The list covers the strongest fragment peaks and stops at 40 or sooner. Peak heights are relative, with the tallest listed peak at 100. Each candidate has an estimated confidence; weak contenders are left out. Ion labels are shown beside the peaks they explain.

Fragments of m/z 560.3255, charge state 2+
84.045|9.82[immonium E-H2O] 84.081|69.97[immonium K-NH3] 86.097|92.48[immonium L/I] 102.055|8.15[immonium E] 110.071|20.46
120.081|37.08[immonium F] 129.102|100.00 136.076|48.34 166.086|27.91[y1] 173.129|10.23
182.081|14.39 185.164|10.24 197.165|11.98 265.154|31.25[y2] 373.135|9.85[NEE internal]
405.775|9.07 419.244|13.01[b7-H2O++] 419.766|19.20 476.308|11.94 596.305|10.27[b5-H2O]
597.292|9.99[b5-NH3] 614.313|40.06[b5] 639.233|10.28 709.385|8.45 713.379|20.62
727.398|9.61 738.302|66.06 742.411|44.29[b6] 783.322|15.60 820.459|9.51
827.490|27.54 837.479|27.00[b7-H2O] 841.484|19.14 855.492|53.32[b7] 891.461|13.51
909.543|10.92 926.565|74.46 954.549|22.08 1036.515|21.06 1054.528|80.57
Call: KINEEKIVF (confident)
Modified residues: none
Molecular formula: C52H86N12O15
Calculated mass: 1118.6336 Da
Explained intensity: 42%
Bond coverage: 4 of 8
Organism: Homo sapiens
Neutral mass: 1118.636 Da
Residues the ladder does not order: K1-E5

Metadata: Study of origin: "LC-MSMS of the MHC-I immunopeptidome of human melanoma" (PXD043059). Sample: Homo sapiens. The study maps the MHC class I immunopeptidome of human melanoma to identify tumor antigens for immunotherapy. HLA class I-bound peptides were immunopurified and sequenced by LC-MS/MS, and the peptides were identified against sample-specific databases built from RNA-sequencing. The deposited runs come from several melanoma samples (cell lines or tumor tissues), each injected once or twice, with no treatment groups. Was there a digestion step? No, the peptides were measured without protease treatment. The instrument in this experiment was orbitrap.